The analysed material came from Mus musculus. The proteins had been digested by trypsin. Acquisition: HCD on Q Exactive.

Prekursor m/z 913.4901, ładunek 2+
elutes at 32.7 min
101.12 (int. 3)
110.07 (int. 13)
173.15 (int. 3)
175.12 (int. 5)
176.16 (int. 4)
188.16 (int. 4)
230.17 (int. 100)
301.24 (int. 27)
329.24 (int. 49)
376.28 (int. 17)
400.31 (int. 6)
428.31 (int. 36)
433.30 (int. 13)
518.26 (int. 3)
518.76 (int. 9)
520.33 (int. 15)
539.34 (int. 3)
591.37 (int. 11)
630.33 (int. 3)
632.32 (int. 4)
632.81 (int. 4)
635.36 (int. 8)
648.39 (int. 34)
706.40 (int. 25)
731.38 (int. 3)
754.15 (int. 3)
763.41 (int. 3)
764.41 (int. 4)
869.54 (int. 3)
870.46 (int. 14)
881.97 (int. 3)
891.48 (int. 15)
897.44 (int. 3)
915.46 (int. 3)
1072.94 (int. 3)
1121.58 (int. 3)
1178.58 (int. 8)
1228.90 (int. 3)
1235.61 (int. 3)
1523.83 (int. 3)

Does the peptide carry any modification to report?
Yes (a TMT 6/10/11-plex tag on the N-terminus and a TMT 6/10/11-plex tag on K14).

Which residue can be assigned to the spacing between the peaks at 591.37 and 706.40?
The spacing comes out at 115.03. That corresponds to aspartate (D), residue mass 115.03.

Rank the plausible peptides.
[+229.1629]-VVYDTQGADGASGK[+229.1629]
P(correct): 99%

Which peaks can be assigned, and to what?
376.28,y1 +K[+229.1629]
433.30,y2 +G
520.33,y3 +S
648.39,y5 +GA
763.41,y6 +D
891.48,y8 +GA
329.24,b1 +[+229.1629]-V
428.31,b2 +V
591.37,b3 +Y
706.40,b4 +D
1178.58,b9
1235.61,b10 +G
301.24,a1
400.31,a2
230.17,whole tag

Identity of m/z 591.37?
That peak, m/z 591.37, is b3: the first 3 residues (VVY), charge 1+.

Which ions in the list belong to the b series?
b1, b2, b3, b4, b9 and b10.